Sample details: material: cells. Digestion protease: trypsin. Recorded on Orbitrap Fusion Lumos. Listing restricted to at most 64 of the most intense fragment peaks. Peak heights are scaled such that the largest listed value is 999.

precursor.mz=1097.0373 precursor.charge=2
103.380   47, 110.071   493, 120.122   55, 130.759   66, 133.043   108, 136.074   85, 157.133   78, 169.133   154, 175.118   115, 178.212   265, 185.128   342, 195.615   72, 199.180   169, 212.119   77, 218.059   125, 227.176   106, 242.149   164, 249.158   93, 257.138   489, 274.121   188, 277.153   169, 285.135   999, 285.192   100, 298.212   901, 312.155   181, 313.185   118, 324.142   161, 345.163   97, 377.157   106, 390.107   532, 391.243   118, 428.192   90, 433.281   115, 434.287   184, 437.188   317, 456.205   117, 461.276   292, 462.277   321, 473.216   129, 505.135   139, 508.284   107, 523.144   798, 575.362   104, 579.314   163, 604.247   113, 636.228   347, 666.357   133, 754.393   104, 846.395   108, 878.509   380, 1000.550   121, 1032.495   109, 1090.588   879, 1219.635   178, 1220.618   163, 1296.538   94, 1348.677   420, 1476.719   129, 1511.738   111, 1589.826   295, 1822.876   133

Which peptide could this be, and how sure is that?
* HFSTMLQEEPDLVSAIYGR (99%)

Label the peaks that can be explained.
110.07 H immonium
136.07 Y immonium
175.12 y1
257.14 a2
285.14 b2
473.22 b4
508.28 y4
579.31 y5
604.25 b5
666.36 y6
878.51 y8
1090.59 y10
1219.64 y11
1348.68 y12
1476.72 y13
1589.83 y14